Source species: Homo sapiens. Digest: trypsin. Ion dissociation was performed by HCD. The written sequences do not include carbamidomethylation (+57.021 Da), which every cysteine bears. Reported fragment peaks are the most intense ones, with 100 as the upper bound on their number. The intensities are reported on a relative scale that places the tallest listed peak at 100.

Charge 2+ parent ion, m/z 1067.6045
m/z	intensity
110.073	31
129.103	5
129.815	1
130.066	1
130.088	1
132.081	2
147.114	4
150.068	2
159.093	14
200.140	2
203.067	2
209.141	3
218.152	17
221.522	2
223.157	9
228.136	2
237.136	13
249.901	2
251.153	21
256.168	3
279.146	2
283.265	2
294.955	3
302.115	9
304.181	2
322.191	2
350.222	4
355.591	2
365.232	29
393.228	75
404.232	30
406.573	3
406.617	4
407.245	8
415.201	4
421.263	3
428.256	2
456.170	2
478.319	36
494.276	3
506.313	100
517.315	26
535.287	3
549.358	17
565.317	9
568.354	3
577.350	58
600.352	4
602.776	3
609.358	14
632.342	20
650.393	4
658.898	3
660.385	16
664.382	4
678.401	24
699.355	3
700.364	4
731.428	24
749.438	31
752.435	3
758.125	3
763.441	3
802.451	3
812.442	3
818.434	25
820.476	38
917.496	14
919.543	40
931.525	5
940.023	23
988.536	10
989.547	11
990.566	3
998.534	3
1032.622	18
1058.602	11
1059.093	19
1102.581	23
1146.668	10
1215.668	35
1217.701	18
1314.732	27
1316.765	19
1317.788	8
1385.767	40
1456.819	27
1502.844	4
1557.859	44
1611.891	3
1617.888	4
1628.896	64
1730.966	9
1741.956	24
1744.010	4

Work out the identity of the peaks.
[(147.114, "y1"), (218.152, "y2"), (404.232, "y3"), (517.315, "y4"), (632.342, "y5"), (818.434, "y6"), (917.496, "y7"), (988.536, "y8"), (1102.581, "y9"), (1215.668, "y10"), (1314.732, "y11"), (1385.767, "y12"), (1456.819, "y13"), (1557.859, "y14"), (1628.896, "y15"), (1741.956, "y16"), (940.023, "y17++"), (989.547, "y18++"), (256.168, "b3"), (393.228, "b4"), (506.313, "b5"), (577.350, "b6"), (678.401, "b7"), (749.438, "b8"), (820.476, "b9"), (919.543, "b10"), (1032.622, "b11"), (1146.668, "b12"), (1217.701, "b13"), (609.358, "b13++"), (1316.765, "b14"), (658.898, "b14++"), (1502.844, "b15"), (1617.888, "b16"), (1730.966, "b17"), (130.088, "y1-NH3"), (200.140, "y2-H2O"), (1611.891, "y15-NH3"), (660.385, "b7-H2O"), (731.428, "b8-H2O"), (802.451, "b9-H2O"), (565.317, "b12-NH3++"), (600.352, "b13-H2O++"), (129.103, "a2"), (365.232, "a4"), (478.319, "a5"), (549.358, "a6"), (1058.602, "prec-H2O++"), (1059.093, "prec-NH3++"), (209.141, "int(VH-CO)"), (223.157, "int(HL-CO)"), (228.136, "int(LN)"), (237.136, "int(VH)"), (251.153, "int(HL)"), (302.115, "int(WD)"), (322.191, "int(HLA)"), (350.222, "int(VHL)"), (415.201, "int(WDL)"), (110.073, "H immonium"), (159.093, "W immonium")]

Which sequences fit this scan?
GVVHLATAAVLNAVWDLWAK - confident

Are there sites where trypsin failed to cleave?
It has none.